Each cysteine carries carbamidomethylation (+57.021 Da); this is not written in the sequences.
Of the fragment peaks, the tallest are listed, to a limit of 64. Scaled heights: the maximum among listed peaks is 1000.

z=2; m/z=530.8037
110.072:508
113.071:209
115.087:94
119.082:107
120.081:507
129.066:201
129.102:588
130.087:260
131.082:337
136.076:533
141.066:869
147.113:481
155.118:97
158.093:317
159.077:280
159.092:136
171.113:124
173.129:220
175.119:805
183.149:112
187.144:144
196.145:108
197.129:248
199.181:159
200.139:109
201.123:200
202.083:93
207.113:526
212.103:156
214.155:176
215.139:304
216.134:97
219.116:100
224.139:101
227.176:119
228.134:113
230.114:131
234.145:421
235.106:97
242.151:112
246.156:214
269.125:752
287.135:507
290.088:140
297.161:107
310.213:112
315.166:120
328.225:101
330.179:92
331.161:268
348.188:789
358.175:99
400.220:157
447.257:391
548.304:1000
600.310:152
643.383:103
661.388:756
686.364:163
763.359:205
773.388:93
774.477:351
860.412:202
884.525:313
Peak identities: 147.113 y1 +K; 234.145 y2 +S; 348.188 y3 +N; 447.257 y4 +V; 548.304 y5 +T; 661.388 y6 +I; 774.477 y7 +L; 159.077 b2 +GT; 287.135 b3 +Q; 400.220 b4 +L; 129.102 y1-H2O; 130.087 y1-NH3; 216.134 y2-H2O; 330.179 y3-H2O; 331.161 y3-NH3; 643.383 y6-H2O; 884.525 y8-H2O; 141.066 b2-H2O; 269.125 b3-H2O; 131.082 a2; 173.129 int(TV-CO); 187.144 int(IT-CO); 197.129 int(IT-H2O); 199.181 int(LI-CO); 201.123 int(TV); 202.083 int(NS); 212.103 int(TQ-H2O); 214.155 int(QL-CO); 215.139 int(IT); 227.176 int(LI); 230.114 int(TQ); 242.151 int(QL); 310.213 int(LIT-H2O); 315.166 int(TVN); 328.225 int(LIT)
Proposed peptide: GTQLITVNSK - secure
Modifications: none; Calculated monoisotopic mass: 1059.5924 Da; Precursor error: +0.4 ppm; Bonds covered: 8 of 9; Order taken from the database: G1-T2

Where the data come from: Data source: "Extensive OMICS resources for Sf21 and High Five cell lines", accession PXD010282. Species listed for the study: Spodoptera frugiperda and Trichoplusia ni. Sample conditions: strain: Sf21; material: cells; extract: tryptic peptides, high pH reversed-phase prefractionated; method: MaxQuant Andromeda peak list, HCD FTMS. Enzyme: trypsin. Peaks come from MaxQuant's processed lists, in which most multiply charged fragments are given as 1+.